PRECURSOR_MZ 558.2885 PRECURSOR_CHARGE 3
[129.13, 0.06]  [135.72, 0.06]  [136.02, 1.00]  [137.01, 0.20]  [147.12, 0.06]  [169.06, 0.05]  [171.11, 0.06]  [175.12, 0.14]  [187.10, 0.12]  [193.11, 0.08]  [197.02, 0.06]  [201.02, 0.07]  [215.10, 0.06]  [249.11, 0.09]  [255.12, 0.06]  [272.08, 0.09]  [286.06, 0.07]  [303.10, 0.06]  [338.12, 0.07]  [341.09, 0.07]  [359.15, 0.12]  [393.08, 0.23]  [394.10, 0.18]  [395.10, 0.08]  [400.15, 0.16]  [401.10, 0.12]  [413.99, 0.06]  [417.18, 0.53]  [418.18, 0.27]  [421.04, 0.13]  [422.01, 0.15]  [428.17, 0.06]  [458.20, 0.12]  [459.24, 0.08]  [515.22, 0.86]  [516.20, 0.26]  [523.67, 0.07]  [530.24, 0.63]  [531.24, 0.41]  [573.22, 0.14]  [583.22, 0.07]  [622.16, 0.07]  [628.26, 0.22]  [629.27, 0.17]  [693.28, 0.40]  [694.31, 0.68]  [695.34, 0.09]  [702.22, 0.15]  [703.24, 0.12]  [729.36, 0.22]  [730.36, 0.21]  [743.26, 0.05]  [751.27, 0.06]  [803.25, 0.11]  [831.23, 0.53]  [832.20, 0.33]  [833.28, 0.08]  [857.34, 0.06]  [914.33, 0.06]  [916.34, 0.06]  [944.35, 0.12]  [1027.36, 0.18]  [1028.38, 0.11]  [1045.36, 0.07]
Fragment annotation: 175.12 = y1 +R; 272.08 = y2 +P; 359.15 = y3 +S; 515.22 = y5 +GV; 628.26 = y6 +L; 729.36 = y7 +T; 422.01 = y8^2 +I; 751.27 = y13^2; 573.22 = b5; 702.22 = b6 +E; 831.23 = b7 +E; 944.35 = b8 +I; 1045.36 = b9 +T; 523.67 = b9^2; 255.12 = y2-17; 341.09 = y3-18; 1027.36 = b9-18; 458.20 = y4 or b4; 516.20 = y5 13C; 832.20 = b7 13C; 1028.38 = b9-18 13C
Plausible peptides:
- ATREDEEITLGVSPR - 99%
PTMs: none
Precursor mass error: +0.5 ppm
Matched intensity: 36%
Bond coverage: 10 of 14
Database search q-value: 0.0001
Measured neutral mass: 1671.844 Da
Order not fixed by the main ion series: A1-T2, R3-D5, G11-V12

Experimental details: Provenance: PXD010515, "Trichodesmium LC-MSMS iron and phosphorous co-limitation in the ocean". The sample was prepared from Trichodesmium erythraeum IMS101. The sample: strain: IMS101. Digest: trypsin. Acquisition was done on Orbitrap Fusion. The fragment scans are low resolution (about ±0.5 m/z).